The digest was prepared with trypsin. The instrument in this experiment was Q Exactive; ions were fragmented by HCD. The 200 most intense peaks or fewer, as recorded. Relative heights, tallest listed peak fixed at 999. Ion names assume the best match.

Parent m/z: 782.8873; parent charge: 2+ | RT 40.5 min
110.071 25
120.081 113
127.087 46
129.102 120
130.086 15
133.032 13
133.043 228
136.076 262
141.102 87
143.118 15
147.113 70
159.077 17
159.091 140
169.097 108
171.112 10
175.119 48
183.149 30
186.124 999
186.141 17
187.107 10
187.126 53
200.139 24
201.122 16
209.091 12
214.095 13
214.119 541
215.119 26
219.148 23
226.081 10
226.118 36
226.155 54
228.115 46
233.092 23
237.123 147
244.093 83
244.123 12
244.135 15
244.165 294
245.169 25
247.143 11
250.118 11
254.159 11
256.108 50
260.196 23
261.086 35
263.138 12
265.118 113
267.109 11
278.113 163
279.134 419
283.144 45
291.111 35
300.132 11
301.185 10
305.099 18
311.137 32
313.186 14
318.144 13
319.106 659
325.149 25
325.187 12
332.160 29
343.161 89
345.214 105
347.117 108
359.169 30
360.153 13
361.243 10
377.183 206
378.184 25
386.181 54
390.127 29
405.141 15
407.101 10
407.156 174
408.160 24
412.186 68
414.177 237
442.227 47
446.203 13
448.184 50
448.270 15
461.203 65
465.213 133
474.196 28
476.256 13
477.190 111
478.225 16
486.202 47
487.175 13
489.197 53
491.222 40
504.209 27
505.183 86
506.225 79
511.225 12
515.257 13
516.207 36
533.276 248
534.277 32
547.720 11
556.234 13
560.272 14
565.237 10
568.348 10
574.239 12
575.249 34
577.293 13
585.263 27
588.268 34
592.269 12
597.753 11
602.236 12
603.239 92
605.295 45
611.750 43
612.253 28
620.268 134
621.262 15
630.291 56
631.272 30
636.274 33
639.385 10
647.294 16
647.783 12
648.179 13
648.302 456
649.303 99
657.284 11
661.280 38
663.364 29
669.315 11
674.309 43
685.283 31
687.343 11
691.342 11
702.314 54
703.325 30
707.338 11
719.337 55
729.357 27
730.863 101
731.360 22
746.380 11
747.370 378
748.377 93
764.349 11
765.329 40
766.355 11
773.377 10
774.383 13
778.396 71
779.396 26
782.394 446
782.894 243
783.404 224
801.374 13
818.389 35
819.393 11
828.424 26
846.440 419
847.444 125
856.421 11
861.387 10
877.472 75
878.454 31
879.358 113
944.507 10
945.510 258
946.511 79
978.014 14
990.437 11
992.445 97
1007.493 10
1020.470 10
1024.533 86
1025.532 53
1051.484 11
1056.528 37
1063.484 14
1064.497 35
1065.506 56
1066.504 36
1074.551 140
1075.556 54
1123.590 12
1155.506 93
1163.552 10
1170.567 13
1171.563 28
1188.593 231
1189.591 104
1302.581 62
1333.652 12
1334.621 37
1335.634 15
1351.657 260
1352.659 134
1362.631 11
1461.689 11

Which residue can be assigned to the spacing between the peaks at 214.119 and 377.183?
A residue mass of 163.063, that of tyrosine (Y), matches the observed gap of 163.064.

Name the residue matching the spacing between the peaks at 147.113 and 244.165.
The interval measures 97.052 and matches proline (P), residue mass 97.053.

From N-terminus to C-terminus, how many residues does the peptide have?
It has 14 residues.

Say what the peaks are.
186.124 → a2
214.119 → b2
648.302 → y6
846.440 → y8
747.370 → y7
244.165 → y2
136.076 → imm(Y)
1351.657 → y12
945.510 → y9
533.276 → y5
1188.593 → y11
377.183 → b3
407.156 → internal-YNE
278.113 → internal-YN
1074.551 → y10
620.268 → b5
1352.659 → y12 13C
847.444 → y8 13C
129.102 → y1-H2O
345.214 → y3
1189.591 → y11 13C
649.303 → y6 13C
748.377 → y7 13C
603.239 → b5-NH3
343.161 → internal-NEV
244.093 → internal-NE
946.511 → y9 13C
506.225 → internal-VYNE
147.113 → y1
630.291 → y6-H2O
719.337 → b6
702.314 → b6-NH3
226.155 → y2-H2O
1075.556 → y10 13C
187.126 → a2 13C
442.227 → internal-NEVV
491.222 → b4
1334.621 → y12-NH3
534.277 → y5 13C
631.272 → y6-NH3
359.169 → b3-H2O
1171.563 → y11-NH3
474.196 → b4-NH3
729.357 → y7-H2O
215.119 → b2 13C
828.424 → y8-H2O
325.149 → internal-NEV-H2O
378.184 → b3 13C
245.169 → y2 13C
408.160 → internal-YNE 13C
1335.634 → y12-NH3 13C
405.141 → internal-N[Deamidated]GMT
130.086 → y1-NH3
801.374 → b7-NH3
360.153 → b3-NH3
476.256 → y4
263.138 → internal-VY
1333.652 → y12-H2O
592.269 → a5
250.118 → internal-YN-CO
691.342 → a6
226.081 → internal-NE-H2O

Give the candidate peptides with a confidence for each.
NVYNEVVVN[Deamidated]GMTPK, 99%

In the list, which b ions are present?
b2, b3, b4, b5 and b6.